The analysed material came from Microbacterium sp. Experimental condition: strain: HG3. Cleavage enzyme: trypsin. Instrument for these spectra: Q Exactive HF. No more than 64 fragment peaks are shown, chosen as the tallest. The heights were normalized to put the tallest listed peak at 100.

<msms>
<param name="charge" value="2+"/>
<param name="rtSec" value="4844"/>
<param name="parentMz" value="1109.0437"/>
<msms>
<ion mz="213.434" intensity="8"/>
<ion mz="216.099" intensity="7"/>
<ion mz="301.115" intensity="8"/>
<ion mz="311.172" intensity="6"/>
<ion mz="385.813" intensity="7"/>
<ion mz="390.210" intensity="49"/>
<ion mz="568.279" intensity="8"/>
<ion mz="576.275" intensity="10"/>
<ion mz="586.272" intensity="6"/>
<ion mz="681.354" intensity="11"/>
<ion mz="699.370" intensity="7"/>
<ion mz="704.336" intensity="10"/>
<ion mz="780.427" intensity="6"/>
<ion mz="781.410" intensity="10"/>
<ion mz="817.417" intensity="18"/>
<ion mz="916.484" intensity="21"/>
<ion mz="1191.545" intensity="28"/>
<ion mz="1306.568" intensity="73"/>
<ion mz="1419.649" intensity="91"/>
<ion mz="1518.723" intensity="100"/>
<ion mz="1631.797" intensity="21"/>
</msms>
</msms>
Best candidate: ALGENTIVIDC(+57.02)DVLQADGGTR
Estimated confidence: firm
Other possibilities: none found
PTMs: carbamidomethylation on C11
Formula: C91H153N27O35S
Theoretical neutral mass: 2216.0743 Da
Explained intensity: 95%
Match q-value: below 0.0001
Stretches of unproven order: A1-T6, C11-D12, A16-D17, G18-R21
Labelled peaks: y14 at 1518.723, y13 at 1419.649, y12 at 1306.568, y4 at 390.210, y11 at 1191.545, y15 at 1631.797, y9 at 916.484, y8 at 817.417, b7-H2O at 681.354, y6 at 576.275, b8-NH3 at 781.410, y7 at 704.336, internal GEN at 301.115, b6-H2O at 568.279, internal NT at 216.099, b7 at 699.370, b8-H2O at 780.427